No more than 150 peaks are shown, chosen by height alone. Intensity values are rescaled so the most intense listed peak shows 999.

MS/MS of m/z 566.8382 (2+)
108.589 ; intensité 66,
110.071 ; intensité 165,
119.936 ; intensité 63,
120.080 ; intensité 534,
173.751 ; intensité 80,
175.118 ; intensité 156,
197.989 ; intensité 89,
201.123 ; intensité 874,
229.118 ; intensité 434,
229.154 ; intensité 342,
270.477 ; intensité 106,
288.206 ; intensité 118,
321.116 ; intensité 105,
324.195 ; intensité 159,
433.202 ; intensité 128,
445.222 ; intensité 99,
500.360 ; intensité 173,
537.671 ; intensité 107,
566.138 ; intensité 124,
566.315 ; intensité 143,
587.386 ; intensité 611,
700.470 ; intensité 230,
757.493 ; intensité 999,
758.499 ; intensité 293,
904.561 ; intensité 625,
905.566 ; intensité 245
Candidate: DLFGLSVLIR (secure, 99%)
Bond coverage: 7 of 9
Protein match: Long-chain fatty acid transport protein 1 (SLC27A1, Q6PCB7)
Location: 54-63
Taxon: Homo sapiens
Precursor neutral mass: 1131.662 Da
Residues whose order the peaks leave open: D1-L2, V7-L8
Fragment assignments: 120.08 (Imm-F), 175.12 (y1), 201.12 (a2), 229.12 (b2), 288.21 (y2), 433.20 (b4), 500.36 (y4), 587.39 (y5), 700.47 (y6), 757.49 (y7), 758.50 (y7 isotope), 904.56 (y8), 905.57 (y8 isotope)

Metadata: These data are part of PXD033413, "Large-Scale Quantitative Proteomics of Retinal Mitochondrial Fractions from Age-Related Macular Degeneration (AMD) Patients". Organism(s): Homo sapiens. Proteolysis was carried out with trypsin. For these measurements the instrument was Orbitrap Fusion Lumos.